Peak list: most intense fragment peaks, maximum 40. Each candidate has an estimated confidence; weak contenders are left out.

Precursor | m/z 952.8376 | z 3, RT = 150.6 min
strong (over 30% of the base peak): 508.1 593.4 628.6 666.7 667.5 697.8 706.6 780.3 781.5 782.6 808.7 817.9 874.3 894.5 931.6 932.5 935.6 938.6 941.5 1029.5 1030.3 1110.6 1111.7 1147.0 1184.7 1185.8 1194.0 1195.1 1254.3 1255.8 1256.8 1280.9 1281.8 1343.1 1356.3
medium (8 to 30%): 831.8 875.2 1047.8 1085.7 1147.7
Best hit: (+57.02)-TIVTSEIGRAVASSFGLDTIDTLTGFK (35%) / TIVTSE(+57.02)IGRAVASSFGLDTIDTLTGFK (5%)
The fragments leave the site open.
Ions assigned under the best match:
mz,ion
781.5,y7+
1280.9,y12+
1184.7,b11+
628.6,b12++
931.6,b18++
817.9,b16++
1110.6,y10+
874.3,b17++
666.7,y6+
1111.7,y10+ isotope
1147.0,b22++
1255.8,b12+
1281.8,y12+ isotope
894.5,y8+
508.1,b9++
1256.8,b12+ isotope
782.6,y7+ isotope
1085.7,b10+

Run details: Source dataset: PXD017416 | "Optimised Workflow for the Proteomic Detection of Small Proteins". organism=Bacillus subtilis subsp. subtilis str. 168. Conditions of this sample: strain: 168 trp+; material: cells; extract: Lys-C digest; method: LTQ Orbitrap Elite, CID. MS2 fragmentation method: CID. Fragment tolerance: 0.5 m/z.